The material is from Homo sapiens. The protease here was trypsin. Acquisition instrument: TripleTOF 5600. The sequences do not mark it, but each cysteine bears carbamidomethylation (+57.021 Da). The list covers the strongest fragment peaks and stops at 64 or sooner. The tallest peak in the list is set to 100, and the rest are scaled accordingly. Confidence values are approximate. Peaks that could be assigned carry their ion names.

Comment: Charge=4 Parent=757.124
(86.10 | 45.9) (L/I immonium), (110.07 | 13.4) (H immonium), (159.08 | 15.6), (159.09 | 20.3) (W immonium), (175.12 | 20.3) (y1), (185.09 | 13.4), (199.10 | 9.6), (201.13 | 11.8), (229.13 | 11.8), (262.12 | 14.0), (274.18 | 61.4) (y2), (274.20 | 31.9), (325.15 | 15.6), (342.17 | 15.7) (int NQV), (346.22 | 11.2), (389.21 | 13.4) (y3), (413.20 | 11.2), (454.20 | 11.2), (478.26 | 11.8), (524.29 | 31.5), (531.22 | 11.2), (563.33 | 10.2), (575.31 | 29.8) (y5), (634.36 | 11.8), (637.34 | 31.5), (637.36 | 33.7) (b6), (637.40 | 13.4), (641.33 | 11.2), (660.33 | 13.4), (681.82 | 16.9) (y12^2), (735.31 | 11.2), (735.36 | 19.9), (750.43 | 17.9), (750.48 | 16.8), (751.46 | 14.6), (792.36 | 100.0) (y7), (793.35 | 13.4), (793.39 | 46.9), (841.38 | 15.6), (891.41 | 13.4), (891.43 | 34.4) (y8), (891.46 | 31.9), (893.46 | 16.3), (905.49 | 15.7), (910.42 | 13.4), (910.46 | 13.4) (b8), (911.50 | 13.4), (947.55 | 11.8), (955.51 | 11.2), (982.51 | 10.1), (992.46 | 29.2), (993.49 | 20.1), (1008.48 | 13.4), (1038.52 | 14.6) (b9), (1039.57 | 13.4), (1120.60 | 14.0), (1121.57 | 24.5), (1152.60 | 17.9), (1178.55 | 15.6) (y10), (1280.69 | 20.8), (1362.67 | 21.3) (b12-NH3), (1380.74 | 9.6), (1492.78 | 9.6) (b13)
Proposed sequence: SSLVHLLCQNQVLGNPSWTVGCSVDVR
Reliability: 90%
PTMs: only the fixed ones | Monoisotopic mass: 3024.4910 Da | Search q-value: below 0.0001 | Protein: Rab-like protein 3 (RABL3, Q5HYI8) | Measured neutral mass: 3024.467 Da | Order not shown by the fragments: S1-L6, L7-C8, N10-L13, G14-N15, P16-S17, W18-T19, G21-C22, S23-V24